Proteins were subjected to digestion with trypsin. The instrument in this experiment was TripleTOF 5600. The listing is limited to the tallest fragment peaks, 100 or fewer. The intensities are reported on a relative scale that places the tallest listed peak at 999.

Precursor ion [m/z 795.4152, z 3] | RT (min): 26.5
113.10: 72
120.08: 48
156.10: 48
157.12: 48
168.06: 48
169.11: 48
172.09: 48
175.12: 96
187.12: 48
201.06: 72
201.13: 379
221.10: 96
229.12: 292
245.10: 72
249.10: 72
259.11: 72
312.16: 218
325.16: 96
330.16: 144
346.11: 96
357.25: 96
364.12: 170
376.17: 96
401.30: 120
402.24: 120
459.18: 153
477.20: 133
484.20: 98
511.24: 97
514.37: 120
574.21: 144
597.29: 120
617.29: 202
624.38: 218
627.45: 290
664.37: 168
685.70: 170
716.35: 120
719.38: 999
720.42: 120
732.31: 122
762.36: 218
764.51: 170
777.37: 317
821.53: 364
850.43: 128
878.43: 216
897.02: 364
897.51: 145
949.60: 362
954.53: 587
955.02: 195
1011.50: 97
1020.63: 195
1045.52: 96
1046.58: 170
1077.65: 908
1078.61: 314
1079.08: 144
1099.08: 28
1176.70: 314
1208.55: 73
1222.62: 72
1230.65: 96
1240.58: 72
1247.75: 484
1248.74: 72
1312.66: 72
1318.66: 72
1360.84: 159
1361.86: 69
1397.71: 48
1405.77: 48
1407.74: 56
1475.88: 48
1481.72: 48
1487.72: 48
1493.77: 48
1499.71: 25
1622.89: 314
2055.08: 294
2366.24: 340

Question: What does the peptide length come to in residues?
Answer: Residues: 22.

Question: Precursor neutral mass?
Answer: It is 2383.224 Da, since (m/z − 1.00728) × 3 gives that value.

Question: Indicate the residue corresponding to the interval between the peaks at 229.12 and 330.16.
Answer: The gap is 101.04, which matches threonine (T), residue mass 101.05.

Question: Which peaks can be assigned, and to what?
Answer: 175.12: y1, 201.13: a2, 229.12: b2, 312.16: b3-H2O, 330.16: b3, 459.18: b4-H2O, 477.20: b4, 514.37: y4, 574.21: b5-H2O, 624.38: y12^2+, 627.45: y5, 764.51: y6, 821.53: y7, 897.02: y17^2+, 949.60: y8, 954.53: y18^2+, 1020.63: y9, 1077.65: y10, 1176.70: y11, 1247.75: y12, 1360.84: y13, 1475.88: y14, 1499.71: b15-CH4SO, 1622.89: y15, 2055.08: y19

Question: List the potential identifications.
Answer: DLTM[Oxidation]DGLM[Oxidation]DLAVGAQGHLLLLR, probability 99%

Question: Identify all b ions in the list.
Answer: b2, b3 and b4.

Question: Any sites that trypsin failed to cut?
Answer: Zero.

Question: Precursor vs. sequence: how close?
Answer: Using the theoretical m/z of 795.4153, one obtains an error of -0.1 ppm.